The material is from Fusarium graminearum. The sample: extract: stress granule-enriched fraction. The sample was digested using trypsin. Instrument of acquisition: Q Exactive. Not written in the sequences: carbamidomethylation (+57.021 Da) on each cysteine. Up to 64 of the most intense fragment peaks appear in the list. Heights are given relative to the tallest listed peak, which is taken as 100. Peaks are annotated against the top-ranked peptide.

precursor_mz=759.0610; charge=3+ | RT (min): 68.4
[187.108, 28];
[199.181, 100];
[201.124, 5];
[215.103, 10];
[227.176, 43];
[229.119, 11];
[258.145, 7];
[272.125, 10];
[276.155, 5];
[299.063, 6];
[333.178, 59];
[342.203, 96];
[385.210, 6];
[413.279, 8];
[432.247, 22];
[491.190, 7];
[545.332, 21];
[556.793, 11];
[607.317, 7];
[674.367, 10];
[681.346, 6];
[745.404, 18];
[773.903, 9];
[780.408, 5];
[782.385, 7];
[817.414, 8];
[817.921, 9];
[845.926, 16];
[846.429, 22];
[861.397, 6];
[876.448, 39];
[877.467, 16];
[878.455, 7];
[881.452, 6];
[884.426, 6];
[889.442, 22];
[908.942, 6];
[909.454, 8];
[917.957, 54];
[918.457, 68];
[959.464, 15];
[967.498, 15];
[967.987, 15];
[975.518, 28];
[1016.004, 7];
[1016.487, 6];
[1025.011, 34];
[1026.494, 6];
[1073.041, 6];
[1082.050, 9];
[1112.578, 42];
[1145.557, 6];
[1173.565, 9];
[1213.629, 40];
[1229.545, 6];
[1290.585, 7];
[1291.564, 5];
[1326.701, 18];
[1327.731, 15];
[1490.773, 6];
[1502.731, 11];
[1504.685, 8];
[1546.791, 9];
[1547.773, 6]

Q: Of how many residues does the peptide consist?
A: Residues: 22.

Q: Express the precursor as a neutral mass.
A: Result 2274.161 Da; calc: (m/z − 1.00728) × 3.

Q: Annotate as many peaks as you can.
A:
276.155  y2
333.178  y3
432.247  y4
545.332  y5
674.367  y6
745.404  y7
876.448  y8
975.518  y9
1112.578  y10
556.793  y10++
1213.629  y11
607.317  y11++
1326.701  y12
1546.791  y14
773.903  y14++
817.414  y15++
845.926  y16++
889.442  y17++
917.957  y18++
967.498  y19++
1025.011  y20++
227.176  b2
342.203  b3
258.145  y2-H2O
908.942  y18-H2O++
909.454  y18-NH3++
1016.004  y20-H2O++
1016.487  y20-NH3++
1073.041  y21-NH3++
199.181  a2
187.108  DV-CO internal
201.124  LD-CO internal
215.103  DV internal
229.119  LD internal
272.125  DVG internal
385.210  LDVG internal
817.921  y15++ 13C
846.429  y16++ 13C
918.457  y18++ 13C

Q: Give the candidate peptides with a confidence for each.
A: {"ILDVGSGSGYLTHVMAELVGEK": 0.99}